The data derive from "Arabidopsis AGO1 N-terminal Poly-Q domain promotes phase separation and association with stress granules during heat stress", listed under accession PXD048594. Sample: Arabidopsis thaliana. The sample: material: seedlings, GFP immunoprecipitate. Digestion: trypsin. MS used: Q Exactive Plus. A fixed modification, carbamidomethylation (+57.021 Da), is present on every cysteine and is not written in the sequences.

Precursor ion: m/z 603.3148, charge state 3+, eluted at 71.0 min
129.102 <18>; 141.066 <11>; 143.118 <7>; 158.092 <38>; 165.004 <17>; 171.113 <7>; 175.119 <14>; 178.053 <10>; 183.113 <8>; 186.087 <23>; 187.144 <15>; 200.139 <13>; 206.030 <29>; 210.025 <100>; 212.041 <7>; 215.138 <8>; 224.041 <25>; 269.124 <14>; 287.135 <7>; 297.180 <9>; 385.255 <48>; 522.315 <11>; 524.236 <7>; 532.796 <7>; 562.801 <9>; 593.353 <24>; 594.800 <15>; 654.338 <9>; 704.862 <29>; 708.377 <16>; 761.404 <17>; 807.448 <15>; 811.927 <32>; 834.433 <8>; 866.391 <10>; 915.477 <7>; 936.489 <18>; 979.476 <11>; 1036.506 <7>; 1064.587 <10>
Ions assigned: 158.09 [a2], 175.12 [y1], 186.09 [b2], 187.14 [internal TL-CO], 215.14 [internal TL], 269.12 [b3-H2O], 287.14 [b3], 297.18 [y5++], 385.26 [y3], 522.32 [y4], 532.80 [y9++], 593.35 [y5], 654.34 [y11++], 704.86 [y12++], 708.38 [y6], 761.40 [y13++], 807.45 [y7], 811.93 [y14++], 936.49 [y8], 1064.59 [y9]
Ranking: {"NATLTNEKEVDAHPIR": "70%", "NATLTNEKEVDAHPLR": "25%"}
The I/L forms fit the peaks equally well.